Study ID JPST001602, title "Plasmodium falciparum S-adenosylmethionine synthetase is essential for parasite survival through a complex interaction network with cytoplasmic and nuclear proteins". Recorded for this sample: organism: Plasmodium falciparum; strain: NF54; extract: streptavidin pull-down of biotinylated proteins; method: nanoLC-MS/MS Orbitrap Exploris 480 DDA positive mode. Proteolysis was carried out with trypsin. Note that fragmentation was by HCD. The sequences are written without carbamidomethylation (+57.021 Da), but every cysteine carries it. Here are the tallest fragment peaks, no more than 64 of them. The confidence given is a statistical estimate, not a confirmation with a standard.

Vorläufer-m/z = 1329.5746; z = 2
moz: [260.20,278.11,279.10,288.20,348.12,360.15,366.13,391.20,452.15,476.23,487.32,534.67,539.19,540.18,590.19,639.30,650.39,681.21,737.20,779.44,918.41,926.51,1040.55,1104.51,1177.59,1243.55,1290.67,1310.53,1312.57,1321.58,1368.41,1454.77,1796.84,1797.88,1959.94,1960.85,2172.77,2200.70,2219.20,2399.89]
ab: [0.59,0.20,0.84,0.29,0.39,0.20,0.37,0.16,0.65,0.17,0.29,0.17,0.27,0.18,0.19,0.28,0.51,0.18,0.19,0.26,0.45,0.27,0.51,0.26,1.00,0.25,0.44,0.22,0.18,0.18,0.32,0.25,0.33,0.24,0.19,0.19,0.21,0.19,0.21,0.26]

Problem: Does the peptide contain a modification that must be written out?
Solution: Yes, this peptide carries acetylation on the N-terminus.

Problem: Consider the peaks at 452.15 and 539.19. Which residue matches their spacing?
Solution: Observed difference: 87.04. Matching residue: serine (S). Residue mass: 87.03.

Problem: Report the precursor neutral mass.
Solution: 2657.135 Da. Working: subtract the proton mass 1.00728 from the m/z, then multiply by 2.

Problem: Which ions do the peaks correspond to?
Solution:
260.20	y2 +IK
487.32	y4 +NL
650.39	y5 +Y
779.44	y6 +E
926.51	y7 +F
1040.55	y8 +N
1177.59	y9 +H
1290.67	y10 +L
1796.84	y14
1959.94	y15 +Y
452.15	b3 +(+42.01)-MYD
539.19	b4 +S
681.21	b5-H2O
278.11	int. NY
279.10	int. YD
348.12	int. YDS-H2O
366.13	int. YDS
391.20	int. NYL

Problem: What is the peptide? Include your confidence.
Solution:
#1 (+42.01)-MYDSCYDNNYLHNFEYNLIK, probability 99%

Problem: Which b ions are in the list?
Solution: b3 and b4.